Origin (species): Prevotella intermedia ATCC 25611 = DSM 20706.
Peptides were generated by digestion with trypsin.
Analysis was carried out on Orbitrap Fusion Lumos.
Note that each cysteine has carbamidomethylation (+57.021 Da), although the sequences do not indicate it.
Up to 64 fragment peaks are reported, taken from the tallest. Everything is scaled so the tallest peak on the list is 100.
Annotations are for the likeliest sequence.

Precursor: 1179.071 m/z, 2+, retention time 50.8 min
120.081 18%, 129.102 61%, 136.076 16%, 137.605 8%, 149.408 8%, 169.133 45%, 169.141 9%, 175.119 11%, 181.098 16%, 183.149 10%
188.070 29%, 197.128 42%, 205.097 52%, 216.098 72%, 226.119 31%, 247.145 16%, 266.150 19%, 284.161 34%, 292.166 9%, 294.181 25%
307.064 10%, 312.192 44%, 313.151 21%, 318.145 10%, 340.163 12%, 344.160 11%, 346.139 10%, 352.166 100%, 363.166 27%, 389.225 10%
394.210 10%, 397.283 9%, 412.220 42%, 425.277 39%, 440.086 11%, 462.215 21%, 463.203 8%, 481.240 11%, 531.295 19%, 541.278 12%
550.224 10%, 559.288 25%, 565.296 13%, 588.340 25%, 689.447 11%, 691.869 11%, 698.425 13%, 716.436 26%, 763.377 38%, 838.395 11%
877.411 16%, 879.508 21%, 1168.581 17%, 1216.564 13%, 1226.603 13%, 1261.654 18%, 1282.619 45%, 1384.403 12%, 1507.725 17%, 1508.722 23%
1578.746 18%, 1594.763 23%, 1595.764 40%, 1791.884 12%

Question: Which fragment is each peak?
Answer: {"205.10": "y1", "352.17": "y2", "763.38": "y6", "292.17": "b2", "389.23": "b3", "716.44": "b6", "879.51": "b7", "1168.58": "b9", "1282.62": "b11", "1507.73": "b13", "1594.76": "b14", "462.22": "y3-H2O", "463.20": "y3-NH3", "550.22": "y4-NH3", "698.43": "b6-H2O", "266.15": "internal-SPV-H2O", "284.16": "internal-SPV", "294.18": "internal-PTL-H2O", "312.19": "internal-PTL", "313.15": "internal-PQS", "340.16": "internal-GGPQ", "363.17": "internal-SQF", "412.22": "internal-QSPV", "425.28": "internal-PTLL", "559.29": "internal-PVSQF", "588.34": "internal-PTLLY", "120.08": "imm(F)", "136.08": "imm(Y)", "1508.72": "b13 M+1", "1595.76": "b14 M+1"}

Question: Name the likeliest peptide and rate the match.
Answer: KYPTLLYCEGGPQSPVSQFW
Estimated confidence: 0.99

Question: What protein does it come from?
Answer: Prolyl oligopeptidase family protein (PI172_0902, A0AAD1F6W9), residues 489 to 508; number of other genes with the same peptide: 13.

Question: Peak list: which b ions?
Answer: b2, b3, b6, b7, b9, b11, b13 and b14.

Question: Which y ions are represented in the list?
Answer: y1, y2 and y6.

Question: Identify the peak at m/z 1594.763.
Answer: Assignment for m/z 1594.763: b14, i.e. the first 14 residues (KYPTLLYCEGGPQS), charge 1+.